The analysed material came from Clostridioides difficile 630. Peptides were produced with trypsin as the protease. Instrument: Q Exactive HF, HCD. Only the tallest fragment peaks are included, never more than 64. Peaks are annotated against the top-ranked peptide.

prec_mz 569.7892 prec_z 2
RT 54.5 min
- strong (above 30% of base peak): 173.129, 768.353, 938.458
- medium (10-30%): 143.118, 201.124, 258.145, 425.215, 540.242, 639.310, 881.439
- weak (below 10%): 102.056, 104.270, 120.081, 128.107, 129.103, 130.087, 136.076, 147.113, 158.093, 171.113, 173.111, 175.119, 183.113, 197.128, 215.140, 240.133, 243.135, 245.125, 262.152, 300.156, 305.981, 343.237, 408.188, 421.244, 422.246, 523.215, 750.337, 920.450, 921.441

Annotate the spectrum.
y1 +R (175.119); y2 +S (262.152); y3 +Y (425.215); y4 +D (540.242); y5 +V (639.310); y6 +E (768.353); y7 +L (881.439); y8 +G (938.458); b2 +SL (201.124); b3 +G (258.145); y1-NH3 (158.093); y2-NH3 (245.125); y3-NH3 (408.188); y4-NH3 (523.215); y6-H2O (750.337); y8-H2O (920.450); y8-NH3 (921.441); b2-H2O (183.113); b3-H2O (240.133); a2 (173.129); internal-LG-CO (143.118); internal-LG (171.113); internal-LE-CO (215.140); internal-LE (243.135); internal-GLE (300.156); immonium E (102.056); immonium Y (136.076)

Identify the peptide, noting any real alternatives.
SLGLEVDYSR
Confidence: very high